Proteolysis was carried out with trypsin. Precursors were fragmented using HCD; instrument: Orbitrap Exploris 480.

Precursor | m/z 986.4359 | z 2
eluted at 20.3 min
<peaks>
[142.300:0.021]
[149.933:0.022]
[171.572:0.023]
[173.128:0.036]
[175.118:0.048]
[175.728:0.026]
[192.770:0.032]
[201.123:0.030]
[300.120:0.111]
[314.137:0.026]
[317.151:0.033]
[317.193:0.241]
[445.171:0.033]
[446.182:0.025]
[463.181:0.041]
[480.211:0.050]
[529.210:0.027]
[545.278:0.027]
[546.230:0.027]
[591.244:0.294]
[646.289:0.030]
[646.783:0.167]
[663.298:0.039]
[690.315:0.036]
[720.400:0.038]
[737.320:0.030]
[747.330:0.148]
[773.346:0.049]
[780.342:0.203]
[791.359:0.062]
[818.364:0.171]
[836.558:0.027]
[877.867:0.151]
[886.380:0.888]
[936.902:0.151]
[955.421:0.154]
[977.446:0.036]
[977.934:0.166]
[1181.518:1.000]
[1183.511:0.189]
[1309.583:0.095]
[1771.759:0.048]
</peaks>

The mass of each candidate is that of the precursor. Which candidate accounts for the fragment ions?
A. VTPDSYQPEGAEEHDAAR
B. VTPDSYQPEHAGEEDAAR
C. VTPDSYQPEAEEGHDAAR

Which one? B, VTPDSYQPEHAGEEDAAR. The b and y ions that match come to 12 for A, 15 for B and 12 for C.

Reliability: 0.99
Ions assigned: 173.13: a2, 175.12: y1, 201.12: b2, 300.12: internal PDS, 314.14: internal TPD, 317.19: y3, 463.18: internal PDSY, 591.24: internal PDSYQ, 646.29: y12-H2O^2+, 646.78: y12-NH3^2+, 663.30: b6, 690.32: y6, 747.33: y7, 773.35: b7-H2O, 780.34: y14^2+, 791.36: b7, 818.36: y8, 877.87: y16-NH3^2+, 886.38: y16^2+, 936.90: y17^2+, 955.42: y9, 977.45: precursor-H2O^2+, 977.93: precursor-NH3^2+, 1181.52: y11, 1309.58: y12, 1771.76: y16